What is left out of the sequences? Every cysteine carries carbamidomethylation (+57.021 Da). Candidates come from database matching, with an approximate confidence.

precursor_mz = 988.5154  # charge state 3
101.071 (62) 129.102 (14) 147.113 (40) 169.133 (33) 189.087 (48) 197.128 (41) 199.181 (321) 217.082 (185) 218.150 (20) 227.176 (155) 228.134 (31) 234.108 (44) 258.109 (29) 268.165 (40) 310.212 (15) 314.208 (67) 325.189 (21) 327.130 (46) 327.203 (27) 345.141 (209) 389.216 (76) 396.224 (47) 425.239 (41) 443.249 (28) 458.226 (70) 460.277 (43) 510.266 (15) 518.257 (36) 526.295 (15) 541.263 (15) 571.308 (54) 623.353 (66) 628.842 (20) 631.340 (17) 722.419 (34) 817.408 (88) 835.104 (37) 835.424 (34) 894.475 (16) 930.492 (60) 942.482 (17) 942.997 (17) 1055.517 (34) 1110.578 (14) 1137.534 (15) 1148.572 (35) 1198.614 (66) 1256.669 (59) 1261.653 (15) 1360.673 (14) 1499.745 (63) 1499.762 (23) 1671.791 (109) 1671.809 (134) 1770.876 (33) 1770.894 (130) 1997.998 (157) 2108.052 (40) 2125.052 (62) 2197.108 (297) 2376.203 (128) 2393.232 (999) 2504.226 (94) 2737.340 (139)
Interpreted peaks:
147.113 → y1 +K
218.150 → y2 +A
389.216 → y4 +GN
518.257 → y5 +E
631.340 → y6 +L
817.408 → y8 +GE
930.492 → y9 +L
1256.669 → y12 +PTK
628.842 → y12^2+
1499.762 → y14 +N[Deamidated]Q
1671.809 → y16 +GD
1770.894 → y17 +V
942.482 → y18^2+ +L
1997.998 → y19 +N
2197.108 → y21 +AQ
1148.572 → y22^2+ +V
2393.232 → y23 +P
2737.340 → y26 +SEQ
227.176 → b2 +LI
314.208 → b3 +S
443.249 → b4 +E
571.308 → b5 +Q
129.102 → y1-H2O
2108.052 → y20-H2O
2376.203 → y23-NH3
2504.226 → y24-NH3
1360.673 → y26-NH3^2+
425.239 → b4-H2O
199.181 → a2
169.133 → PV-CO internal
189.087 → SE-CO internal
197.128 → PV internal
217.082 → SE internal
228.134 → NL internal
258.109 → EQ internal
268.165 → PVA internal
325.189 → QPV internal
327.130 → SEQ-H2O internal
327.203 → NLV internal
345.141 → SEQ internal
396.224 → QPVA internal
458.226 → ISEQ internal
510.266 → PVAQN internal
623.353 → PVAQNL internal
101.071 → Q immonium
Assignment: LISEQPVAQNLVGDN[Deamidated]QPTKLGELEGNAK (65%); LISEQPVAQNLVGDNQ[Deamidated]PTKLGELEGNAK (30%)
Too few site-determining ions to place the modification firmly.
Neutral mass: 2962.524 Da

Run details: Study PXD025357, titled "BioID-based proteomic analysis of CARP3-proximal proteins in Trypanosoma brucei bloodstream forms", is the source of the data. The sample was taken from Trypanosoma brucei. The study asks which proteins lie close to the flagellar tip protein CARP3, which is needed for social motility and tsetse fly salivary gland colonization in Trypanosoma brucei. Digestion: trypsin. MS instrument: Q Exactive. Fragment m/z values are singly charged equivalents where a charge could be assigned, and as recorded otherwise.